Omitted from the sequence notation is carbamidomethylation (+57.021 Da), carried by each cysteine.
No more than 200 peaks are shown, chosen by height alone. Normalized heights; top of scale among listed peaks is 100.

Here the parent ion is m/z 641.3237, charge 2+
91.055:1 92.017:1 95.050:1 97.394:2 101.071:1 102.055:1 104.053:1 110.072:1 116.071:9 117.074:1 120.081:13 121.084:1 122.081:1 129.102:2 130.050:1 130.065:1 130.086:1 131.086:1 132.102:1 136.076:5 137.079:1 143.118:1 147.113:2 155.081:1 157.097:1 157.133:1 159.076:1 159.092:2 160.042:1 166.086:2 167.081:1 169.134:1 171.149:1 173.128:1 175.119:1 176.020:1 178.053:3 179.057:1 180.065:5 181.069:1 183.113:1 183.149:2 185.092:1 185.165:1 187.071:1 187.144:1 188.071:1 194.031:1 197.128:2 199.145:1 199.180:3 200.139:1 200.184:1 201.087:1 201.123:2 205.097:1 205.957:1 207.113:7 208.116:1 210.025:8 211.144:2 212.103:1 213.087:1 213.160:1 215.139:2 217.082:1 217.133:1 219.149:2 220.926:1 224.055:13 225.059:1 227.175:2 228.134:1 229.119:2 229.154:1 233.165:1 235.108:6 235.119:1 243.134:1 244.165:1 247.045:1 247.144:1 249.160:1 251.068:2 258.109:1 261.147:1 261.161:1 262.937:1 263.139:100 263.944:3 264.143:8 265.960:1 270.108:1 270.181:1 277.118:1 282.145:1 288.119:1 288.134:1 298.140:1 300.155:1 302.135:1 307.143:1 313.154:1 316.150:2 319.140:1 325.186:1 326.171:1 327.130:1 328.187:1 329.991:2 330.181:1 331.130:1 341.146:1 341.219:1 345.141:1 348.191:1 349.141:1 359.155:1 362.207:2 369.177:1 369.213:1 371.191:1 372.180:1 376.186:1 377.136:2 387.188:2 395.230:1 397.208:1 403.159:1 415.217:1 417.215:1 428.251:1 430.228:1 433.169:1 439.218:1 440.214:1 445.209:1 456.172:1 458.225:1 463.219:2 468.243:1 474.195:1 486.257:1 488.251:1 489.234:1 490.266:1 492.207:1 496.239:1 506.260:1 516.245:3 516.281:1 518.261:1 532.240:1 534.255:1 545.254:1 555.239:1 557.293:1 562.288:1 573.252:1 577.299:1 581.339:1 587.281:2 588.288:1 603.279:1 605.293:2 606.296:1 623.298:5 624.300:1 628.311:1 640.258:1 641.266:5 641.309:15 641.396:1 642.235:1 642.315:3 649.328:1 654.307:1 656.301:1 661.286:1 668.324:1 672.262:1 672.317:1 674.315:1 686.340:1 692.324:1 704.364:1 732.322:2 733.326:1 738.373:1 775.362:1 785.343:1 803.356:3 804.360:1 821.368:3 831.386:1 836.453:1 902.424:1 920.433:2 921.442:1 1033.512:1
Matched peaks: E immonium = 102.055; F immonium = 120.081; F immonium M+1 = 121.084; int AS = 159.076; y1 = 166.086; int VP-CO = 169.134; int VV-CO = 171.149; int DA = 187.071; int VP = 197.128; int VV = 199.145; int LD-CO = 201.123; a2 = 207.113; a2 M+1 = 208.116; int SE = 217.082; int LD = 229.119; int FL-CO = 233.165; b2 = 235.108; int DAA = 258.109; int FL = 261.161; y2 = 263.139; y2 M+1 = 264.143; int ASE-H2O = 270.108; int ASE = 288.119; int SEV-H2O = 298.140; int LDA = 300.155; int SEV = 316.150; int EVV = 328.187; b3-H2O = 330.181; int DAAS = 345.141; b3 = 348.191; int AASE = 359.155; y3 = 362.207; int LDAA = 371.191; int FLD = 376.186; int ASEV = 387.188; int SEVV = 415.217; b4-H2O = 445.209; b4 = 463.219; a5 = 506.260; b5-H2O = 516.245; b5 = 534.255; a6 = 577.299; b6-H2O = 587.281; b6-H2O M+1 = 588.288; b6 = 605.293; b6 M+1 = 606.296; b7-H2O = 674.315; b7 = 692.324; b8-H2O = 803.356; b8-H2O M+1 = 804.360; b8 = 821.368; b9-H2O = 902.424; b9 = 920.433; b9 M+1 = 921.442
Best candidate: SFLDAASEVVPF (very high, 99%)
Elemental formula: C60H88N12O19 | Calculated mass: 1280.6289 Da | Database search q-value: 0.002 | From protein: Glycolipid transfer protein domain-containing protein (PLOB_00002481, A0ABN8Q5Z0) | Location: 24-35 | Organism: Porites lobata | Neutral mass: 1280.633 Da | Termini: one end was not made by the enzyme

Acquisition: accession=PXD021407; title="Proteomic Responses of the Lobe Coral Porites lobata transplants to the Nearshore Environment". This sample is of Porites lobata origin. Sample conditions: material: coral fragment; extract: host S9 post-mitochondrial protein fraction, tryptic digest. Digested with trypsin. These are HCD spectra acquired on Q Exactive.